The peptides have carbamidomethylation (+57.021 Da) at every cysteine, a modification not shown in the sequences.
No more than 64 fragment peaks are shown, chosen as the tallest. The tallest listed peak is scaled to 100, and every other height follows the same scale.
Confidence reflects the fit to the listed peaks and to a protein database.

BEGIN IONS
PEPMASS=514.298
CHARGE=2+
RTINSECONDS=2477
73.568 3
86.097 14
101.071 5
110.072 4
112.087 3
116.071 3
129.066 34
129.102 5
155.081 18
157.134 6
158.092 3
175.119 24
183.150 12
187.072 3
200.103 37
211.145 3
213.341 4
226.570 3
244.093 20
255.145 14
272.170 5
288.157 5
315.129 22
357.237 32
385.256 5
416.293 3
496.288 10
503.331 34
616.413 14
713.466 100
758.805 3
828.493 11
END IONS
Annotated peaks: y1 +R 175.119, y3 +LK 416.293, y4 +S 503.331, y5 +I 616.413, y6 +P 713.466, y6^2 357.237, y7 +D 828.493, b2 +AG 129.066, b3 +A 200.103, b4 +D 315.129, y1-17 158.092, a2 101.071, int(PI-28) 183.150, int(AD) 187.072, int(PI) 211.145, int(GAD) 244.093, immonium L/I 86.097, immonium R-17 112.087
Sequence: AGADPISLKR - confident
Mods: none
Elemental formula: C44H78N14O14
Intensity explained: 81%
Cleavages seen: 7 of 9
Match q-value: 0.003
Specificity: one end was not made by the enzyme
Order not shown by the fragments: A1-G2, L8-K9

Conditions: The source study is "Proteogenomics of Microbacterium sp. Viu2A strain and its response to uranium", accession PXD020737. The biological source of the sample is Microbacterium sp. Experimental condition: strain: Viu2A. The protease used was trypsin. The mass spectrometer was Q Exactive HF.